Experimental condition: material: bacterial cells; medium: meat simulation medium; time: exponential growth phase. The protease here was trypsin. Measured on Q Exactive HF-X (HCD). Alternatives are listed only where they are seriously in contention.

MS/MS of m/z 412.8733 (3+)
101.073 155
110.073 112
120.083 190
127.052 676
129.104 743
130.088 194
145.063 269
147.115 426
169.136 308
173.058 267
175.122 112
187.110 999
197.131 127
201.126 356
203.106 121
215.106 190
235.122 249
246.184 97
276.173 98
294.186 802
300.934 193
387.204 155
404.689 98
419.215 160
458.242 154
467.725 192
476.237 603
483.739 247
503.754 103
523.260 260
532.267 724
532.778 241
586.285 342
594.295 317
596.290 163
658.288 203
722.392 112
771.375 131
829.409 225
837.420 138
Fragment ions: Imm-F at 120.083, y1-H2O at 129.104, y1-NH3 at 130.088, a2 at 145.063, y1 at 147.115, b2 at 173.058, y2-H2O at 276.173, y2 at 294.186, y7++ at 419.215, y8-NH3++ at 467.725, y8++ at 476.237, y4 at 523.260, y9++ at 532.778, y5 at 594.295, y6 at 722.392, y7 at 837.420
Likeliest peptide: GDINDKANDFK (99%)
Modified residues: none
Elemental formula: C52H81N15O20
Theoretical neutral mass: 1235.5782 Da
Order not fixed by the main ion series: G1-D2, N8-D9